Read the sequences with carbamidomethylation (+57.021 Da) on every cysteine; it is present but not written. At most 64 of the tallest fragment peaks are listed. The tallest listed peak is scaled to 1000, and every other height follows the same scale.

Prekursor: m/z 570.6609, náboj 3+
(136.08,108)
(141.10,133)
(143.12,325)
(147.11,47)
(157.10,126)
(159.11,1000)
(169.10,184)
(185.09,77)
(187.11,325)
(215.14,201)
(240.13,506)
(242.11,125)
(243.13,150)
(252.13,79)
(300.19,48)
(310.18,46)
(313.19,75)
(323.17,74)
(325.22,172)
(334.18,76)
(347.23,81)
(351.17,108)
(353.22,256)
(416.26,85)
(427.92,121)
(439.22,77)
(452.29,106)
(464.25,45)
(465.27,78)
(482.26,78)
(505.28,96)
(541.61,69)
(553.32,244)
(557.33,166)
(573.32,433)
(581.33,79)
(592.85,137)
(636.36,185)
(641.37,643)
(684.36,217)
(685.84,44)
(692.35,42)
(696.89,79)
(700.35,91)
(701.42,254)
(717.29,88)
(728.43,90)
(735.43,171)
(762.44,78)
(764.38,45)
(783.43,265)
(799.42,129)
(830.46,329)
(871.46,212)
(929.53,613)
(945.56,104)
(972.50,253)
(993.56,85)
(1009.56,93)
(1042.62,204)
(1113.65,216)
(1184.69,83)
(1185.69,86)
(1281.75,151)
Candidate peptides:
1. SVLEPAAIVEKPESIK, probability 0.99
Formula: C77H132N18O25; Precursor error: -0.1 ppm; Explained intensity: 60%; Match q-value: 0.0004; Peptide ends: one end was not made by the enzyme; Order not fixed by the main ion series: S1-V2, P12-E13, S14-I15
Annotation: 147.11 [y1] | 159.11 [a2] | 169.10 [b2-H2O] | 187.11 [b2] | 215.14 [LE-CO internal] | 240.13 [PAA internal] | 243.13 [LE internal] | 300.19 [b3] | 347.23 [y3] | 353.22 [PAAI internal] | 452.29 [PAAIV internal] | 465.27 [y8++] | 557.33 [y10++] | 573.32 [y5] | 581.33 [PAAIVE internal] | 592.85 [y11++] | 641.37 [y12++] | 696.89 [y13-H2O++] | 701.42 [y6] | 762.44 [y14++] | 830.46 [y7] | 929.53 [y8] | 1009.56 [b10] | 1042.62 [y9] | 1113.65 [y10] | 1184.69 [y11] | 1185.69 [y11 iso1] | 1281.75 [y12]

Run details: Derived from Mus musculus. Experimental condition: material: soleus muscle fiber sarcoplasm, laser-microdissected; extract: tryptic digest. Peptides were generated by digestion with trypsin. Acquisition instrument: Q Exactive.